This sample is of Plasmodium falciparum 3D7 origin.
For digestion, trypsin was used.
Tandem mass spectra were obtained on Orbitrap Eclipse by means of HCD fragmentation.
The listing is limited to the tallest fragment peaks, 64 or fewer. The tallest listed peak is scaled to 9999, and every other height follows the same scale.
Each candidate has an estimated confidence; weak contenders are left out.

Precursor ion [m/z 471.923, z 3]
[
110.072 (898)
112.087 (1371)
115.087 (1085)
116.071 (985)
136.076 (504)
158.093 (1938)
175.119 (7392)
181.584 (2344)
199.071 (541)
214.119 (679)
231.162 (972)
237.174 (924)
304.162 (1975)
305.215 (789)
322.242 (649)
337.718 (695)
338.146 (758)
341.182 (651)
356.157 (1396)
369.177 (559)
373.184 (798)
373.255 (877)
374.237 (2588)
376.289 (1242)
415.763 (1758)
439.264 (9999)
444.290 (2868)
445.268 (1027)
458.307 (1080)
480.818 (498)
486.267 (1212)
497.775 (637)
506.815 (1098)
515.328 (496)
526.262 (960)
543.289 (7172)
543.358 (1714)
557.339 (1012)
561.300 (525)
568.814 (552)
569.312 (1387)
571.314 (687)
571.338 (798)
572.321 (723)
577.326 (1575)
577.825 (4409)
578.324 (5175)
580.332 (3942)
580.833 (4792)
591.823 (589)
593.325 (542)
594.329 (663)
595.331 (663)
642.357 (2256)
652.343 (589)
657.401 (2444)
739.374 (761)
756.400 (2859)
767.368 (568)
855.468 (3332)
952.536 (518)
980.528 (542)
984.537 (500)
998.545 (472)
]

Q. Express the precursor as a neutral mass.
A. Applying (m/z − 1.00728) × 3 yields 1412.747 Da.

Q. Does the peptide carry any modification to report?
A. Yes. Modification(s): a TMTpro tag on the N-terminus and phosphorylation on S7.

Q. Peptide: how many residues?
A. 9 residues long.

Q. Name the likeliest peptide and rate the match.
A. [TMTpro]-RVNVGLS[Phospho]ER, probability 0.99

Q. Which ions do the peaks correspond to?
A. 439.26 is parent-H3PO4^3 | 175.12 is y1 | 543.29 is y5-H3PO4 | 855.47 is y8-H3PO4 | 756.40 is y7-H3PO4 | 657.40 is b3-NH3 | 642.36 is y6-H3PO4 | 304.16 is y2 | 158.09 is y1-NH3 | 415.76 is b5^2 | 543.36 is b2-NH3 | 112.09 is imm R-NH3 | 486.27 is y4-H3PO4 | 506.82 is b7-H3PO4^2 | 231.16 is b1^2 | 373.18 is y3-H3PO4 | 571.34 is b8-H3PO4^2 | 305.22 is whole tag | 337.72 is b3^2 | 214.12 is int VN

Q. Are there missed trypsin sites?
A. After R1; 1 in total.

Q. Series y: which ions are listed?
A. y1 and y2.

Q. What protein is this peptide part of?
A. Uncharacterized protein (PF3D7_1327300, A0A5K1K8E0), residues 1464 to 1472.

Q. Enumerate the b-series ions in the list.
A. b1, b3 and b5.